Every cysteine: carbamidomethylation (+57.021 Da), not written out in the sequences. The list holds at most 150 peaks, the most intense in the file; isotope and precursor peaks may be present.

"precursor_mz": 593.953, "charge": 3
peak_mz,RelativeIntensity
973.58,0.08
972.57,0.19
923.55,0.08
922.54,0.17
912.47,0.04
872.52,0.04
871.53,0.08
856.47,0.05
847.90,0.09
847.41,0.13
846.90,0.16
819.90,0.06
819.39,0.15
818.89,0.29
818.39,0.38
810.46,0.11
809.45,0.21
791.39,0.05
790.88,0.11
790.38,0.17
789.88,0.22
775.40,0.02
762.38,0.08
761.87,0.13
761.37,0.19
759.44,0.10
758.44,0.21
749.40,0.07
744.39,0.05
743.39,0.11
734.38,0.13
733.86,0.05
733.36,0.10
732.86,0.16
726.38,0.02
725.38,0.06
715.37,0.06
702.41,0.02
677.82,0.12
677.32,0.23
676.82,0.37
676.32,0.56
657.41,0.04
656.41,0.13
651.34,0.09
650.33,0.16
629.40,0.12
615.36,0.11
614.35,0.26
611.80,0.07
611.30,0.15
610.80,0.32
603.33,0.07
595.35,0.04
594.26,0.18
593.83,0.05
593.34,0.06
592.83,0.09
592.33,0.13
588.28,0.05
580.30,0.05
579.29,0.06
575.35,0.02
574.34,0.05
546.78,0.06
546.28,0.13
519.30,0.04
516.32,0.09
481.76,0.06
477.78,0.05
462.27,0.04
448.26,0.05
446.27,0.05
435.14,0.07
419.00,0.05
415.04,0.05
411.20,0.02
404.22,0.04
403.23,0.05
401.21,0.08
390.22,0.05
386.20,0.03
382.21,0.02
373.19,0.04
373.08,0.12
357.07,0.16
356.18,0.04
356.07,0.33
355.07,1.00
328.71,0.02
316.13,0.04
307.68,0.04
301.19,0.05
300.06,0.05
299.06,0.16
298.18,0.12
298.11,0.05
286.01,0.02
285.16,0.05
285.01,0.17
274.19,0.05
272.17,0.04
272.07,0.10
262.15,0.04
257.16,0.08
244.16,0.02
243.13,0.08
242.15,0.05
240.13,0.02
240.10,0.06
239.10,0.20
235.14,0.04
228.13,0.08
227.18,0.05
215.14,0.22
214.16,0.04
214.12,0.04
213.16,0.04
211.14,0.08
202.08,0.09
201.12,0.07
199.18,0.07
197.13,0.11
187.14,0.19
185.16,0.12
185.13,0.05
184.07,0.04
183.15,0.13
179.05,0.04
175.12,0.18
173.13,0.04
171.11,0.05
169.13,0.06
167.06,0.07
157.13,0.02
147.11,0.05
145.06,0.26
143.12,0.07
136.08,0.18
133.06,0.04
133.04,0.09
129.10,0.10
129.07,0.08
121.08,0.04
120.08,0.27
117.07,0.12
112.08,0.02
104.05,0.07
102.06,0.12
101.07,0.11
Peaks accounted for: 676.32 y11^2+ | 818.39 y15^2+ | 676.82 y11^2+ iso1 | 610.80 y10^2+ | 818.89 y15^2+ iso1 | 145.06 b2 | 677.32 y11^2+ iso2 | 789.88 y14^2+ | 761.37 y13^2+ | 175.12 y1 | 790.38 y14^2+ iso1 | 732.86 y12^2+ | 846.90 y16^2+ | 819.39 y15^2+ iso2 | 611.30 y10^2+ iso1 | 546.28 y9^2+ | 761.87 y13^2+ iso1 | 847.41 y16^2+ iso1 | 102.06 imm E | 677.82 y11^2+ iso3 | 117.07 a2 | 790.88 y14^2+ iso2 | 733.36 y12^2+ iso1 | 847.90 y16^2+ iso2 | 202.08 b3 | 762.38 y13^2+ iso2 | 228.13 GGL internal | 104.05 imm M | 611.80 y10^2+ iso2 | 481.76 y8^2+ | 546.78 y9^2+ iso1 | 588.28 parent-17^3+ | 298.11 b5-18 | 791.39 y14^2+ iso3 | 733.86 y12^2+ iso2 | 285.16 GGGL internal | 316.13 b5 | 184.07 b3-18 | 411.20 b6-18
Sequences that fit:
1. SGGGGLMEEMNAMLARR [0.99]
Mods: none
Chemical formula: C70H122N24O24S3
Calculated mass: 1778.8226 Da
Organism: Homo sapiens

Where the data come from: Biological source: Homo sapiens. Recorded for this sample: material: breast tumour tissue (FFPE) spiked with super-SILAC mix. Digestion enzyme: trypsin. Spectra were acquired by HCD fragmentation.